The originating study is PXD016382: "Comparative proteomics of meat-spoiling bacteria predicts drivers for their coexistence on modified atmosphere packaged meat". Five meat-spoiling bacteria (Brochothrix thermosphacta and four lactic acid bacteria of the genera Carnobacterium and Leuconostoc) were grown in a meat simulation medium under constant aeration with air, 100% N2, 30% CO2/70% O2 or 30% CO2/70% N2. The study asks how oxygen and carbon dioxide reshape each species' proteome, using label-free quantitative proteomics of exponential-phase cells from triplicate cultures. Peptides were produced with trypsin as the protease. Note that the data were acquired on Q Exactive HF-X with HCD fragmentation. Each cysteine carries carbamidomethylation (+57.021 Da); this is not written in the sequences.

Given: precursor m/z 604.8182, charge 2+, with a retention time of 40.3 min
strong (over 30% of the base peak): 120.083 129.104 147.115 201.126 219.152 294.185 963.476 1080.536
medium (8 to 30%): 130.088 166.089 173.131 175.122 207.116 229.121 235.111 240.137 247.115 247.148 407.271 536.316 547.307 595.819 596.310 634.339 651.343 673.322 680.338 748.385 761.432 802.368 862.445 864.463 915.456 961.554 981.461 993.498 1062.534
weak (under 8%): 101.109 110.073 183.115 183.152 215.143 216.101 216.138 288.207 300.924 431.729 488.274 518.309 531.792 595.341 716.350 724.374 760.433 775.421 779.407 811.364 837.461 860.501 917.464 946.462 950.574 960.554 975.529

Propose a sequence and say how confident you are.
KSENVDELFK
Certainty: 0.99

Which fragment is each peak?
y1-H2O	129.10
imm. F	120.08
y1	147.12
y9	1080.54
y2	294.19
parent-NH3++	596.31
y1-NH3	130.09
b8	915.46
b9	1062.53
b7	802.37
parent-H2O++	595.82
y8	993.50
y4	536.32
y7	864.46
y5	651.34
b6	673.32
y3	407.27
a1	101.11
b2	216.14
y4-H2O	518.31
Probable second peptide in the scan: FVTNNSPFAGR (2+), giving y1 175.12, b2 247.15, y5 547.31, y6 634.34, y7 748.39, y9 963.48